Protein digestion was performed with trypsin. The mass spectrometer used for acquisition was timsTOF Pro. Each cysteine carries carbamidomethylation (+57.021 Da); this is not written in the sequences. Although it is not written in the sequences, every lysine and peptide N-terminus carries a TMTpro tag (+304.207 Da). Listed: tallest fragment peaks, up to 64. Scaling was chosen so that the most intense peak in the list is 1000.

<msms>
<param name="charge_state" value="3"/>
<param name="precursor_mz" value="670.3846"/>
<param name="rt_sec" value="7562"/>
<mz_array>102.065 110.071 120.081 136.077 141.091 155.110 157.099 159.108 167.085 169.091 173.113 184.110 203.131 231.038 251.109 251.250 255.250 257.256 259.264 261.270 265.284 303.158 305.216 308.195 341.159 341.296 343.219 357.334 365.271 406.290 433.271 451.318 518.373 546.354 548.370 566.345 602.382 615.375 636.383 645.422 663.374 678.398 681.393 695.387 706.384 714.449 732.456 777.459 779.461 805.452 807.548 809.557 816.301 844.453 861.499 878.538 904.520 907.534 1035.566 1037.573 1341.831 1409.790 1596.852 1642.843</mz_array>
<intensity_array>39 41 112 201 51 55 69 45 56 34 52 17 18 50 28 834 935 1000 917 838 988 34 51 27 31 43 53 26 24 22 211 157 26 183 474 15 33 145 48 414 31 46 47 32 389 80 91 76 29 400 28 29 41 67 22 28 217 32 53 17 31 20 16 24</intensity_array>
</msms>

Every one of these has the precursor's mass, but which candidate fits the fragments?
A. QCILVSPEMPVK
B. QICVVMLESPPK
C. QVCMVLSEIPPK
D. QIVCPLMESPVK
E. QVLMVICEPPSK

B, QICVVMLESPPK. Matching b and y ions: 4 for A, 11 for B, 5 for C, 5 for D and 5 for E.

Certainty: near certain, 99%
Explained peaks:
433.271: b1
451.318: y1
546.354: b2
548.370: y2
645.422: y3
706.384: b3
714.449: y4-H2O
732.456: y4
777.459: a4
805.452: b4
861.499: y5
904.520: b5
1035.566: b6